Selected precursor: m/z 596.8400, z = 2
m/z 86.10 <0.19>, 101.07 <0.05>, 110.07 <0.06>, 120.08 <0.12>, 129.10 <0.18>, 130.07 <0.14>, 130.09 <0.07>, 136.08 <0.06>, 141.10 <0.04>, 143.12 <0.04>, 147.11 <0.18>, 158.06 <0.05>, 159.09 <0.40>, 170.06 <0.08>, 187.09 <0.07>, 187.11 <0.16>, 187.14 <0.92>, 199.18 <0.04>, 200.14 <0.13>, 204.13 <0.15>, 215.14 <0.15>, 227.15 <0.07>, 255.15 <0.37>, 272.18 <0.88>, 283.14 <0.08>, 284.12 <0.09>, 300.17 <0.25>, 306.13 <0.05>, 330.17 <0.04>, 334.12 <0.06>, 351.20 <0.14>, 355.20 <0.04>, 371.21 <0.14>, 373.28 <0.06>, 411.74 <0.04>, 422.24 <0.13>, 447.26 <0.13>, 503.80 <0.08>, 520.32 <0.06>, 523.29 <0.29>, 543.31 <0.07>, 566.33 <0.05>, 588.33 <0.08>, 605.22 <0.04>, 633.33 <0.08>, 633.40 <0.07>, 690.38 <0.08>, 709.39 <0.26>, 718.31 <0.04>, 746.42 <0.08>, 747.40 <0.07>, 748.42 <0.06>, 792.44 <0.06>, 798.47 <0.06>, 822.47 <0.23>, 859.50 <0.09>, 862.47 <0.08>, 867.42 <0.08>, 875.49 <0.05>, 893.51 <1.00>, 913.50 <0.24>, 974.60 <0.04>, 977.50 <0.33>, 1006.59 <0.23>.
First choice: WLALK(+58.01)TAFGK
Conf.: more likely than not
Alternatives: nothing close
Assignments: y8 at 893.51, a2 at 272.18, W immonium at 159.09, y5 at 523.29, y6 at 709.39, b2 at 300.17, y9 at 1006.59, y7 at 822.47, L/I immonium at 86.10, y1-H2O at 129.10, y1 at 147.11, y2-NH3 at 187.11, y2 at 204.13, b3 at 371.21, y3 at 351.20, y8++ at 447.26, y4 at 422.24, F immonium at 120.08, precursor-NH3++ at 588.33, y9++ at 503.80, y1-NH3 at 130.09, y8-H2O at 875.49, y6++ at 355.20, y7++ at 411.74

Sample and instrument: Sample: Prevotella intermedia ATCC 25611 = DSM 20706. The sample: strain: ATCC 25611. The proteins were cleaved with trypsin. The measurements were made on Orbitrap Fusion Lumos.